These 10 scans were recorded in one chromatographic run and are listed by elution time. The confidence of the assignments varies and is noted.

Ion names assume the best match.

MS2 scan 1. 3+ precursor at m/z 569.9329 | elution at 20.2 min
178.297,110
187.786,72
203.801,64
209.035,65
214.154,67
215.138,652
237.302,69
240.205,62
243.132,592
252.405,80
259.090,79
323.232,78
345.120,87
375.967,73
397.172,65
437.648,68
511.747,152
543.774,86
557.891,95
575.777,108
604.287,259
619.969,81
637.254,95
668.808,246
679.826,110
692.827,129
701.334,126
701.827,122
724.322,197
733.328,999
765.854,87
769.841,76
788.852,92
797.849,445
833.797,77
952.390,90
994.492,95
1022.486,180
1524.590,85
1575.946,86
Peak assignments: y(5) (637.254); y(8) (1022.486); y(8)++ (511.747); y(9)++ (575.777); y(10)++ (604.287); y(11)++ (668.808); y(12)++ (733.328); y(13)++ (797.849); b(2) (243.132); y(9)-CH4SO++ (543.774); y(12)-CH4SO++ (701.334); y(12)-H2O++ (724.322); y(13)-CH4SO++ (765.854); a(2) (215.138); internal EE (259.090)
Best candidate: LEEEGQSLK[Carbamidomethyl]DEM[Oxidation]AR (moderate, 65%) / other (very weak, 35%)

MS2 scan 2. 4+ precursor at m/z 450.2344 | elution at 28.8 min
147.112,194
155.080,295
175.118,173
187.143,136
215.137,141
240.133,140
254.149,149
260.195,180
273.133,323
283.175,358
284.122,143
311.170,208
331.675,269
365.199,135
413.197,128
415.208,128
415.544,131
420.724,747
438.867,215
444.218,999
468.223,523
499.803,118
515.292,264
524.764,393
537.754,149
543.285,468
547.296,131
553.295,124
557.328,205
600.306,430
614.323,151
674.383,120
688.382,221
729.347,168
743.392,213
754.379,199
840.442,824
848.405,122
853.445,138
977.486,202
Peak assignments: y(1) (147.112); y(5)++ (331.675); y(7) (848.405); b(4) (444.218); b(5) (543.285); b(6) (600.306); b(8) (754.379); b(9) (853.445); a(5) (515.292); internal VGP (254.149); internal PGE (284.122); internal GVGP (311.170)
Best candidate: RTEGVGPGVPGEVE[Carbamidomethyl]MVK (very weak, 30%) / RTEGVGPGVPGEVEM[Carbamidomethyl]VK (very weak, 25%) / RTEGVGPGVPGE[Carbamidomethyl]VEMVK (very weak, 15%) / other (very weak, 30%)

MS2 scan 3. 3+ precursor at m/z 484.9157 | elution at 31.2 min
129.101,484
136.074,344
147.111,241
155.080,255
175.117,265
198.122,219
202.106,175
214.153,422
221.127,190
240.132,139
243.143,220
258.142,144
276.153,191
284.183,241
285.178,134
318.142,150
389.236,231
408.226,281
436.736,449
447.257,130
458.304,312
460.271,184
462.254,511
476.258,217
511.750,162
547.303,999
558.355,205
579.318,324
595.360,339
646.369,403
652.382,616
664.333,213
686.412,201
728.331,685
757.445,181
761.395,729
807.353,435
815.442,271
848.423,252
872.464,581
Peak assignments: y(1) (147.111); y(2) (276.153); y(3) (389.236); y(4) (460.271); y(5) (547.303); y(6) (646.369); y(7) (761.395); y(8) (848.423); b(2) (243.143); b(7) (807.353); y(1)-H2O (129.101); y(2)-H2O (258.142)
Best candidate: [Carbamidomethyl]-GKFNTSDVSAIEK (weak, 50%) / GK[Carbamidomethyl]FNTSDVSAIEK (very weak, 15%) / other (very weak, 35%)

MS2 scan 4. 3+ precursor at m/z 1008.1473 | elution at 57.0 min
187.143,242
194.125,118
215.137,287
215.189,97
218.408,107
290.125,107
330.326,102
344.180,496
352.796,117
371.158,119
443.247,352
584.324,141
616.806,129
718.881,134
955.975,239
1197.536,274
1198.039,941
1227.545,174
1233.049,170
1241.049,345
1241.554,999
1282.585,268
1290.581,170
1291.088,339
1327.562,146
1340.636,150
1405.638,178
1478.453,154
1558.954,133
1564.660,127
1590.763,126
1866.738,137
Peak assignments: y(10) (1227.545); y(22)++ (1197.536); y(23)++ (1241.049); y(24)++ (1290.581); b(2) (215.137); b(3) (344.180); b(4) (443.247); a(2) (187.143); y(23)++ 13C (1241.554); y(24)++ 13C (1291.088)
Best candidate: TLEVVSPSQSVTGSAGH[Carbamidomethyl]TPYYQSPTDEK (very weak, 30%) / other (moderate, 70%)

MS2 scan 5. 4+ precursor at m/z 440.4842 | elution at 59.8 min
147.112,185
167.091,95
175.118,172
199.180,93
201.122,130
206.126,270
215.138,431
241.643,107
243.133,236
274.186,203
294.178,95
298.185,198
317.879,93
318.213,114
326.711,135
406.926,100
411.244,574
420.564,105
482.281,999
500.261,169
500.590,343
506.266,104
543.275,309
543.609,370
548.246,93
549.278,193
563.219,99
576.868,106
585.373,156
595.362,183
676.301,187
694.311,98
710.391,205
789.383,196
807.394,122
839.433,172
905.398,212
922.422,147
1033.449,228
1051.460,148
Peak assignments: y(1) (175.118); y(2) (274.186); y(3) (411.244); y(3)++ (206.126); y(4) (482.281); y(4)++ (241.643); y(5) (595.362); y(5)++ (298.185); y(6) (710.391); y(7) (839.433); y(10)+++ (420.564); y(12)+++ (506.266); y(13)+++ (549.278); b(2) (243.133); b(5) (694.311); b(6) (807.394); b(5)-H2O (676.301); b(6)-H2O (789.383); a(2) (215.138)
Best candidate: LEQEH[Carbamidomethyl]LLEDIAHVR (weak, 40%) / [Carbamidomethyl]-LEQEHLLEDIAHVR (very weak, 25%) / LEQE[Carbamidomethyl]HLLEDIAHVR (very weak, 10%) / other (very weak, 25%)

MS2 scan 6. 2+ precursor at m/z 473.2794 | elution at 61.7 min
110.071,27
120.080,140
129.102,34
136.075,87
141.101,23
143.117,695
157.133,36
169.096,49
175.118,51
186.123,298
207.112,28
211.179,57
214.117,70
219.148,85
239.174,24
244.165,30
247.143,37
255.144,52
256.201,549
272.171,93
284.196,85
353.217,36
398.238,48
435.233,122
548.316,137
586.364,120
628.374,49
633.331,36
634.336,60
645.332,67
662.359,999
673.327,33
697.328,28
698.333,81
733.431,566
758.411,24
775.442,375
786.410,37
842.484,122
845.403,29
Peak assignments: y(1) (175.118); y(2) (272.171); y(3) (435.233); y(4) (548.316); y(5) (662.359); y(6) (775.442); b(2) (284.196); b(3) (398.238); y(2)-NH3 (255.144); y(5)-NH3 (645.332); y(6)-NH3 (758.411); a(1) (143.117); a(2) (256.201); Y immonium (136.075)
Best candidate: [Carbamidomethyl]-LLNLYPR (strong, 85%) / other (very weak, 15%)

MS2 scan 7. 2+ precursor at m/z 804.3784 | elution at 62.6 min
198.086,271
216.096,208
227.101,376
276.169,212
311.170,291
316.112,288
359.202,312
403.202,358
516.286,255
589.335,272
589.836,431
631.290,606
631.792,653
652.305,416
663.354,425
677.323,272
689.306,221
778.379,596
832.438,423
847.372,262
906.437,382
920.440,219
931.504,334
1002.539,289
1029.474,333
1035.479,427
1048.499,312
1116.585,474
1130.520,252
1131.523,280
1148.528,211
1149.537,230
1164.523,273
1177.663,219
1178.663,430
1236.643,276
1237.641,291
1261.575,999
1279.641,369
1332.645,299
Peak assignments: y(3) (359.202); y(8) (920.440); y(9) (1048.499); y(12) (1332.645)
Best candidate: [Carbamidomethyl]-AM[Oxidation]GNLQIDFADPSR (very weak, 35%) / other (moderate, 65%)

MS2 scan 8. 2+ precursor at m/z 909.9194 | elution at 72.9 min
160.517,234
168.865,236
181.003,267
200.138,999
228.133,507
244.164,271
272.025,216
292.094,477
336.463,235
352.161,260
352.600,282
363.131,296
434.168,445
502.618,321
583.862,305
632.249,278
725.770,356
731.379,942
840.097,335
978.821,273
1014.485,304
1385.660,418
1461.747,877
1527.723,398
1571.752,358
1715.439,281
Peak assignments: y(9) (1014.485); y(13) (1385.660); y(15) (1527.723); b(2) (292.094); b(3) (363.131); b(4) (434.168)
Best candidate: [Carbamidomethyl]-SM[Oxidation]AASGNLGHTPFVDEL (weak, 40%) / other (weak, 60%)

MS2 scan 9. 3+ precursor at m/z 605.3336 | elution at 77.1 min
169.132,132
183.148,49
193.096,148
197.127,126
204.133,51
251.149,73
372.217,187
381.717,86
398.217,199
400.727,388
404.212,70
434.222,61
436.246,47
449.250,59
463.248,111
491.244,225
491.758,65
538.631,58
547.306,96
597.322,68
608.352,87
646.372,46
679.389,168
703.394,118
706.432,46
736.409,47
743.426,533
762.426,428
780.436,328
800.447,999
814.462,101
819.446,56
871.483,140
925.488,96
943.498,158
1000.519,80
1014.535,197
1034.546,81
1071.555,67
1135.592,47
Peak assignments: y(3) (404.212); y(4) (491.244); y(6) (703.394); y(7) (800.447); y(7)++ (400.727); y(8) (871.483); y(8)++ (436.246); y(9) (1034.546); y(10) (1135.592); b(2) (251.149); b(3) (398.217); b(5) (608.352); b(6) (679.389); b(7) (780.436); b(8) (943.498); b(9) (1014.535); b(7)-H2O (762.426); b(7)-H2O++ (381.717); b(8)-H2O (925.488); b(8)-H2O++ (463.248); internal PV-CO (169.132); internal PV (197.127)
Best candidate: IHFPLATYAPVISAE[Carbamidomethyl]K (weak, 45%) / IHFPLATYAPVISAEK[Carbamidomethyl] (very weak, 25%) / other (very weak, 30%)

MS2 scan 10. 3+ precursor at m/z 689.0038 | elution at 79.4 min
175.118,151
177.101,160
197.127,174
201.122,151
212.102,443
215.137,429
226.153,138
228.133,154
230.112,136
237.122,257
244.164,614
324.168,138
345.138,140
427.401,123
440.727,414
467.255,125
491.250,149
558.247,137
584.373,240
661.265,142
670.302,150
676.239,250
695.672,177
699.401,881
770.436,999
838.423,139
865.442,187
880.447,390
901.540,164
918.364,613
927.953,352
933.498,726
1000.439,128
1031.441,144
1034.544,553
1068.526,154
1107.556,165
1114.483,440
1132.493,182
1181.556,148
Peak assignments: y(2) (244.164); y(5) (584.373); y(6) (699.401); y(7) (770.436); y(8) (933.498); y(8)++ (467.255); y(9) (1034.544); b(8) (918.364); b(9) (1031.441); b(10) (1132.493); y(2)-H2O (226.153); b(6)-H2O (670.302); b(10)-H2O (1114.483); a(2) (215.137); internal TQ-H2O (212.102); internal LN (228.133); internal TQ (230.112); internal TQD (345.138)
Best candidate: EITQDTN[Deamidated]DITYADLNLPK (moderate, 80%) / EITQ[Deamidated]DTNDITYADLNLPK (very weak, 10%)

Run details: The sample was prepared from Homo sapiens. Protease for the digest: trypsin. Tandem mass spectra were obtained on Orbitrap Fusion Lumos by means of HCD fragmentation.